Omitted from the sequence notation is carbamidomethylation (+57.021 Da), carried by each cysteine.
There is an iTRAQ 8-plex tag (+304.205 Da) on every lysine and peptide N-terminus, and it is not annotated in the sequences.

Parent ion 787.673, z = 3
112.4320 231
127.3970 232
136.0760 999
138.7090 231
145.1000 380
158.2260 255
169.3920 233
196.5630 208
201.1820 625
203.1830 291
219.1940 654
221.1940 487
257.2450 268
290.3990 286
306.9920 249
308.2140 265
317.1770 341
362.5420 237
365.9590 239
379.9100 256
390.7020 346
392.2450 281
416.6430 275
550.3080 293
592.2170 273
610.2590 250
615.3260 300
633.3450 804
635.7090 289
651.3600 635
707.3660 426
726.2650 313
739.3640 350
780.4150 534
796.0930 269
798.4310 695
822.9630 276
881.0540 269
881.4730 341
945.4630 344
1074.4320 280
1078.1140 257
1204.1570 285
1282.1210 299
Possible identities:
  SGTTFM[+15.9949]YDDM[+15.9949]KES[+79.9663]E (75%)
  SGTTFM[+15.9949]Y[+79.9663]DDM[+15.9949]KESE (15%)
Positional isomers that this scan does not fully resolve.
Species: Phaeodactylum tricornutum | Measured neutral mass: 2359.997 Da
Peak annotations for the leading candidate:
ion	m/z
b1	392.2450
b3	550.3080
b4	651.3600
b5	798.4310
b6	945.4630
b4-H2O	633.3450
b5-H2O	780.4150
Y immonium	136.0760

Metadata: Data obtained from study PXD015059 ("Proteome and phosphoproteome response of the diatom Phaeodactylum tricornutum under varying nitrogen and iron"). Sample origin: Phaeodactylum tricornutum. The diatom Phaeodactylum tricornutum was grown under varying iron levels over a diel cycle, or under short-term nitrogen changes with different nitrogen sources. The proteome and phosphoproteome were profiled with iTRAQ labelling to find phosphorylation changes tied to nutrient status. Conditions of this sample: material: cells. Proteolytic enzyme: trypsin. MS used: LTQ Orbitrap Velos.